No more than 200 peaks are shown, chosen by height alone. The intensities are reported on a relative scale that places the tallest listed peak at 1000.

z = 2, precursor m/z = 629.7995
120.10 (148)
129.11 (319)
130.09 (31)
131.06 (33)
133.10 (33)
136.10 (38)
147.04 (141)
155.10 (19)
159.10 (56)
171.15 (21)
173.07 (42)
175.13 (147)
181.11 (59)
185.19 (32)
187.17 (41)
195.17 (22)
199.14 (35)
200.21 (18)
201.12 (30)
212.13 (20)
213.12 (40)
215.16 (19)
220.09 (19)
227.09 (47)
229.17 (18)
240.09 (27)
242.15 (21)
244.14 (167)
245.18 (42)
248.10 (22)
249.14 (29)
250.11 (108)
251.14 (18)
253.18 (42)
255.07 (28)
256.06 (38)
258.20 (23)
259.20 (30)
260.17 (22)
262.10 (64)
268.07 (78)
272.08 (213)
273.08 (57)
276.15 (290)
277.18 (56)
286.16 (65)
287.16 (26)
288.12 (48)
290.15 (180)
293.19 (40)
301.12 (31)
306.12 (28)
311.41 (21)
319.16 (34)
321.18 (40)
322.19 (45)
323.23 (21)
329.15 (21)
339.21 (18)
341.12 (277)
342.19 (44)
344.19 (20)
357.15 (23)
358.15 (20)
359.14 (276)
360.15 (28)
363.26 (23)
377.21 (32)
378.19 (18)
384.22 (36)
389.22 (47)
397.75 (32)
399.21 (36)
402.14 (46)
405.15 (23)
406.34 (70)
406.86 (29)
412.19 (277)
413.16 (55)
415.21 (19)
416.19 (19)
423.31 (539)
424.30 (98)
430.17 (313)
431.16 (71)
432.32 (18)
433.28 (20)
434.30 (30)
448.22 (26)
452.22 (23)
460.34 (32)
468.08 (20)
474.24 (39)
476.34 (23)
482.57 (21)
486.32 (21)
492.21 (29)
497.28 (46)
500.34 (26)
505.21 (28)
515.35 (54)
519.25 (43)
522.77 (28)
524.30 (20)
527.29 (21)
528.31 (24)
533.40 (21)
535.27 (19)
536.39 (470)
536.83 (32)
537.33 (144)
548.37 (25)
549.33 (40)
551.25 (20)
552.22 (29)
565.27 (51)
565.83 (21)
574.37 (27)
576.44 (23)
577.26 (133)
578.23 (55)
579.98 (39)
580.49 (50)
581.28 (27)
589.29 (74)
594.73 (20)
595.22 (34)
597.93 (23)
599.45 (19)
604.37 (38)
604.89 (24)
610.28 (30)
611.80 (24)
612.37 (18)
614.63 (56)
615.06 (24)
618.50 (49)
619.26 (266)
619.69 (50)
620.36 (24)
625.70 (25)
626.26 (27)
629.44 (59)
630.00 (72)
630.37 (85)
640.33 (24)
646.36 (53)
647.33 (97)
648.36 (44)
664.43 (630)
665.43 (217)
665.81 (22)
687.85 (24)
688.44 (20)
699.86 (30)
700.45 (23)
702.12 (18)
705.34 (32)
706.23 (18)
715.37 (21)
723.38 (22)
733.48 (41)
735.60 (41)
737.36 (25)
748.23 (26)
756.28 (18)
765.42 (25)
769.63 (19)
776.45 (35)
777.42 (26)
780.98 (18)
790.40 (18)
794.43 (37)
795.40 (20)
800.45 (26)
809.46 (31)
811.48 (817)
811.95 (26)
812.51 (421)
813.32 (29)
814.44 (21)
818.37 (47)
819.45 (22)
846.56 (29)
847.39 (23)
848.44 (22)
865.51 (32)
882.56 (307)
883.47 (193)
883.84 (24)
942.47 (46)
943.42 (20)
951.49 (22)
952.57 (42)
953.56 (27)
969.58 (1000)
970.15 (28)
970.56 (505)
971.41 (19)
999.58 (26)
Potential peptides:
- EC[+57.0215]SAFQIFTR, 99%
PTMs: carbamidomethylation on C2
Elemental formula: C55H83N15O17S
Calculated monoisotopic mass: 1257.5812 Da
Precursor error: +2.6 ppm
Intensity explained: 46%
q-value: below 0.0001
Protein match: Probable endonuclease 4 (nfo, A9A555)
Residues: 24-33
Measured neutral mass: 1257.584 Da
Order not shown by the fragments: E1-C2
Assigned peaks: imm(F) 120.10, y1 175.13, a2 262.10, b2-H2O 272.08, y2 276.15, b2 290.15, b3-H2O 359.14, b3-H2O+i 360.15, b3 377.21, y3 423.31, y3+i 424.30, b4-H2O 430.17, b4-H2O+i 431.16, b4 448.22, y4 536.39, b5-H2O 577.26, b5-H2O+i 578.23, y5-NH3 647.33, y5-NH3+i 648.36, y5 664.43, y5+i 665.43, b6-H2O 705.34, b6 723.38, y6 811.48, b7-H2O 818.37, y7 882.56, y7+i 883.47, y8 969.58

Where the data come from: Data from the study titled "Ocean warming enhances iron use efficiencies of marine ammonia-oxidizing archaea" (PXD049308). Source species: Nitrosopumilus maritimus SCM1. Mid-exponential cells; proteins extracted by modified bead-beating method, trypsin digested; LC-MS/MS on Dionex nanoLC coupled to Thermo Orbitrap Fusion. Conditions of this sample: strain: SCM1; material: whole cells; medium: trace metal clean medium with 1 mM ammonia. Enzyme: trypsin. Acquired on Orbitrap Fusion. Expect fragment mass errors of up to 0.5 m/z.